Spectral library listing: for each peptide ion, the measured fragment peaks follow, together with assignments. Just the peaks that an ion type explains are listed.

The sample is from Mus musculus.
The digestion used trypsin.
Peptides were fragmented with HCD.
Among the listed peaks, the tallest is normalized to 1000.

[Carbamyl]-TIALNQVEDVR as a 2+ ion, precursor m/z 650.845
145.061 124 = b1
157.133 146 = int IA-CO
175.119 256 = y1
185.128 151 = int IA
240.134 942 = b2-H2O
243.108 94 = int NQ
258.145 646 = b2
274.187 831 = y2
299.171 51 = int ALN
329.182 784 = b3
372.187 88 = y3-NH3
389.215 131 = y3
442.265 56 = b4
518.257 199 = y4
617.325 262 = y5
728.360 68 = y6-NH3
745.385 238 = y6
842.400 143 = y7-NH3
859.426 1000 = y7
955.487 55 = y8-NH3
972.511 651 = y8
1026.521 94 = y9-NH3
1043.548 585 = y9
1156.632 50 = y10
Assignment confidence: 0.90

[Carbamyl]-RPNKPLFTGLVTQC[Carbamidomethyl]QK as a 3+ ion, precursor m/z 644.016
101.071 295 = immonium Q
120.081 464 = immonium F
129.102 814 = y1-H2O
130.086 151 = y1-NH3
147.113 357 = y1
200.114 800 = b1
411.209 124 = b3
435.203 408 = y3
522.278 119 = b4-NH3
539.305 426 = b4
664.308 1000 = y5
721.443 123 = a6
749.441 122 = b6
763.378 573 = y6
876.461 151 = y7
933.481 666 = y8
1034.530 647 = y9
1181.601 138 = y10
Assignment confidence: 0.85

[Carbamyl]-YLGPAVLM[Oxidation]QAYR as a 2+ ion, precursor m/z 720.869
136.076 570 = immonium Y
141.102 98 = int PA-CO
155.082 208 = int GP
169.097 296 = int PA
175.119 217 = y1
179.082 752 = a1
207.077 1000 = b1
226.119 362 = int GPA
268.166 252 = int LGP
320.161 367 = b2
338.182 215 = y2
381.250 179 = int PAVL
532.782 316 = y9++
537.277 153 = y4
620.316 268 = y5-CH4SO
684.314 477 = y5
733.398 664 = y6-CH4SO
797.395 755 = y6
832.469 236 = y7-CH4SO
896.467 461 = y7
903.500 233 = y8-CH4SO
967.503 371 = y8
1000.557 662 = y9-CH4SO
1057.577 516 = y10-CH4SO
1064.559 434 = y9
1121.577 311 = y10
Assignment confidence: 0.85